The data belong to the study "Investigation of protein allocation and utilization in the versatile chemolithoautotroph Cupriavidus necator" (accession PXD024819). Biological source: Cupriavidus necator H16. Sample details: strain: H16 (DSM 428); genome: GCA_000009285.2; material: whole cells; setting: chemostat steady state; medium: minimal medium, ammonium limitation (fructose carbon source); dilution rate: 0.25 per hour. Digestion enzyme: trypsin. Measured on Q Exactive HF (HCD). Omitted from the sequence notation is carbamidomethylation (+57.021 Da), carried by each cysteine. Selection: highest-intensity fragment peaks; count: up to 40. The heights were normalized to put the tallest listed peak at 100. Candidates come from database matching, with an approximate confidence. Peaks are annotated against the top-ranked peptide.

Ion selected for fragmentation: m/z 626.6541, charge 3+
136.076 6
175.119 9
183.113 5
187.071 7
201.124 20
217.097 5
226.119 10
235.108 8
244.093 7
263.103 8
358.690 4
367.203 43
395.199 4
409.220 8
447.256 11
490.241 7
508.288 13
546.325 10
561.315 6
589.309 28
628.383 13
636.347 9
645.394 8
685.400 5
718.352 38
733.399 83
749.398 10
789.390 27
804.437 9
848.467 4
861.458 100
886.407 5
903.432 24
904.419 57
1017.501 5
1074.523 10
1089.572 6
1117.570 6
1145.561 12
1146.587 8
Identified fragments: 175.119 [y1]; 409.220 [y3]; 508.288 [y4]; 636.347 [y5]; 733.399 [y6]; 367.203 [y6++]; 804.437 [y7]; 861.458 [y8]; 1089.572 [y10]; 490.241 [b4]; 589.309 [b5]; 718.352 [b6]; 789.390 [b7]; 395.199 [b7++]; 904.419 [b8]; 1017.501 [b9]; 1074.523 [b10]; 1145.561 [b11]; 358.690 [y6-NH3++]; 886.407 [b8-H2O]; 561.315 [a5]; 1117.570 [a11]; 187.071 [int AN[Deamidated]]; 226.119 [int PQ]; 235.108 [int AY]; 136.076 [imm Y]
Suggested sequence: REFGVEAN[Deamidated]IGAPQVAYR
Match confidence: 95%
Other candidates: none in contention
Modified residues: deamidation on N8; Formula: C83H128N24O26; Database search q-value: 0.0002; Species: Cupriavidus necator; Observed mass: 1876.940 Da